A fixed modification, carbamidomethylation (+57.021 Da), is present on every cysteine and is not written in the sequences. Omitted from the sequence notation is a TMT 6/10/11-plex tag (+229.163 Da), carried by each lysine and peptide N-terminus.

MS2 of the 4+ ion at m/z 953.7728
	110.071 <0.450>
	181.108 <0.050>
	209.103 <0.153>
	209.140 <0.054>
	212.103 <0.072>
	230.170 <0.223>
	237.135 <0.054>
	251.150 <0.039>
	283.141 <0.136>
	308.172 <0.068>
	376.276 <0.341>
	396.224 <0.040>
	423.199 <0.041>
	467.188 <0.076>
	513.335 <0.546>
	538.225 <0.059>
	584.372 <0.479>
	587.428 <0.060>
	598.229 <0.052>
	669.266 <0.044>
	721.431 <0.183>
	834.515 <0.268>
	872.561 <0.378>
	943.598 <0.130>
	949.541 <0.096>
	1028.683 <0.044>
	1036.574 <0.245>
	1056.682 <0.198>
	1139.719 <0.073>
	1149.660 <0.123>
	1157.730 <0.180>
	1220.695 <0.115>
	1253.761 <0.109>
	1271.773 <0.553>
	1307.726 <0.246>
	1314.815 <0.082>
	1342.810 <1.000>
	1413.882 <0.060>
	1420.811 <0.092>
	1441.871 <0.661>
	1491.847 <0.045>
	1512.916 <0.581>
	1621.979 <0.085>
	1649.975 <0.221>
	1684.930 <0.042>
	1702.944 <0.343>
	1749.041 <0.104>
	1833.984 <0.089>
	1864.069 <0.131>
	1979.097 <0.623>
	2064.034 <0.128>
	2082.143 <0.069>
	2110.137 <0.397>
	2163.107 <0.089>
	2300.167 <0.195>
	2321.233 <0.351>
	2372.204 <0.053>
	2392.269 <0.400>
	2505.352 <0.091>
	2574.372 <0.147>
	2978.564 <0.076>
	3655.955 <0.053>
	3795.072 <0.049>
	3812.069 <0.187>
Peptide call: KVADALTNAVAHVDDMPNALSALSDLHAHK, probability 99%
Mods: only the fixed ones
Monoisotopic mass: 3811.0659 Da
Precursor error: -1.0 ppm
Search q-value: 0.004
From protein: Hemoglobin subunit alpha (HBA1, P69905)
Protein's organism: Homo sapiens
Measured neutral mass: 3811.062 Da
Marked peaks: {"376.276": "y1 +K", "513.335": "y2 +H", "584.372": "y3 +A", "721.431": "y4 +H", "834.515": "y5 +L", "949.541": "y6 +D", "1036.574": "y7 +S", "1149.660": "y8 +L", "1220.695": "y9 +A", "1307.726": "y10 +S", "1420.811": "y11 +L", "1491.847": "y12 +A", "1702.944": "y14 +PN", "1833.984": "y15 +M", "2064.034": "y17 +DD", "2163.107": "y18 +V", "2300.167": "y19 +H", "587.428": "b1 +K", "872.561": "b4 +VAD", "943.598": "b5 +A", "1056.682": "b6 +L", "1157.730": "b7 +T", "1271.773": "b8 +N", "1342.810": "b9 +A", "1441.871": "b10 +V", "1512.916": "b11 +A", "1649.975": "b12 +H", "1749.041": "b13 +V", "1864.069": "b14 +D", "1979.097": "b15 +D", "2110.137": "b16 +M", "2321.233": "b18 +PN", "2392.269": "b19 +A", "2505.352": "b20 +L", "2978.564": "b25", "1684.930": "y14-H2O", "1139.719": "b7-H2O", "1253.761": "b8-H2O", "2574.372": "b21-H2O", "1028.683": "a6", "1314.815": "a9", "1413.882": "a10", "1621.979": "a12", "2082.143": "a16", "3812.069": "precursor", "181.108": "internal-AH-CO", "209.103": "internal-AH", "209.140": "internal-HV-CO", "212.103": "internal-PN", "237.135": "internal-HV", "251.150": "internal-LH", "283.141": "internal-PNA", "308.172": "internal-VAH", "396.224": "internal-PNAL", "423.199": "internal-AHVD", "467.188": "internal-HVDD", "110.071": "imm H", "230.170": "intact tag"}

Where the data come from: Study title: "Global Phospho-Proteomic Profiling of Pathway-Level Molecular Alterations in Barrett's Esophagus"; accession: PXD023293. Organism of origin: Homo sapiens. The sample: material: esophageal biopsy; multiplexed: Barrett's esophagus, paired adjacent normal and non-Barrett's control biopsies. The proteins were cleaved with trypsin. For these measurements the instrument was Q Exactive HF-X. The peak lists were processed by MaxQuant, which moves fragments of known charge to their 1+ m/z.